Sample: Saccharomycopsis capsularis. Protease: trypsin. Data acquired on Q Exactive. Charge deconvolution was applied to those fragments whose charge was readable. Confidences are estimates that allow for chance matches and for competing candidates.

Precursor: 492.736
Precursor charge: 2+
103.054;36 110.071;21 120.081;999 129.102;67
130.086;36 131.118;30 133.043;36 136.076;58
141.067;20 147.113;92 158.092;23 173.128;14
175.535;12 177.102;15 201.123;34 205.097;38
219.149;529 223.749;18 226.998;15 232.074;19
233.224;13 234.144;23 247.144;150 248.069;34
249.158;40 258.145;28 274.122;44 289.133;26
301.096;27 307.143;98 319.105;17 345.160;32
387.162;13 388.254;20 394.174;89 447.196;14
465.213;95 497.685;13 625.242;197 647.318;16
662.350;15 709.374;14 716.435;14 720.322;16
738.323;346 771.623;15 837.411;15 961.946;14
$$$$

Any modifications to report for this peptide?
Modified: yes (carbamidomethylation on C4 and carbamidomethylation on C7).

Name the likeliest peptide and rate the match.
FVLC(+57.02)ASC(+57.02)K
Reliability: secure

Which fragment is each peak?
120.081 immonium F, 129.102 y1-H2O, 130.086 y1-NH3, 133.043 immonium C(cam), 147.113 y1, 219.149 a2, 232.074 C(+57.02)A internal, 247.144 b2, 248.069 SC(+57.02) internal, 274.122 LC(+57.02) internal, 289.133 y2-H2O, 301.096 C(+57.02)AS-H2O internal, 307.143 y2, 319.105 C(+57.02)AS internal, 345.160 LC(+57.02)A internal, 394.174 y3, 447.196 y4-H2O, 465.213 y4, 625.242 y5, 720.322 y6-H2O, 738.323 y6